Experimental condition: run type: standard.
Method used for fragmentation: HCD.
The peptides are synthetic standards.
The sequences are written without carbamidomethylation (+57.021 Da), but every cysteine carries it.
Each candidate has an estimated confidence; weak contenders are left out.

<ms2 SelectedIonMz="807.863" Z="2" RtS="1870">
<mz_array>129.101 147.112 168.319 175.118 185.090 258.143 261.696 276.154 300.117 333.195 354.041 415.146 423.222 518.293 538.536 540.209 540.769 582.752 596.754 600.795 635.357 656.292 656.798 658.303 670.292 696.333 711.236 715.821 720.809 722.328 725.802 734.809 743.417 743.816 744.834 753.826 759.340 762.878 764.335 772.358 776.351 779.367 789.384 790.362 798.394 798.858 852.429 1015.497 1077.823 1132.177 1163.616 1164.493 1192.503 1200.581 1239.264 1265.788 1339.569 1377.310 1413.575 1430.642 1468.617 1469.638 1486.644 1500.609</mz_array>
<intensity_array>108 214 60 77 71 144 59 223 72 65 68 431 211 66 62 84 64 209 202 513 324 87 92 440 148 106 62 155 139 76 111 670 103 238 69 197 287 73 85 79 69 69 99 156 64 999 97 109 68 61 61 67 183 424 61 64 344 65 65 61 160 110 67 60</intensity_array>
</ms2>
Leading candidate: PSDDGQYRCLFEK
Estimated confidence: 0.99
Chemical formula: C69H103N19O24S; Theoretical neutral mass: 1613.7144 Da; Cleavages seen: 11 of 12
Interpreted peaks: 147.112 = y1; 276.154 = y2; 423.222 = y3; 696.333 = y5; 852.429 = y6; 1015.497 = y7; 1200.581 = y9; 600.795 = y9 2+; 658.303 = y10 2+; 1430.642 = y11; 715.821 = y11 2+; 759.340 = y12 2+; 185.090 = b2; 300.117 = b3; 415.146 = b4; 540.209 = b9 2+; 1192.503 = b10; 596.754 = b10 2+; 1339.569 = b11; 670.292 = b11 2+; 1468.617 = b12; 734.809 = b12 2+; 129.101 = y1-H2O; 258.143 = y2-H2O; 518.293 = y4-H2O; 725.802 = b12-H2O 2+; 798.858 = p-H2O 2+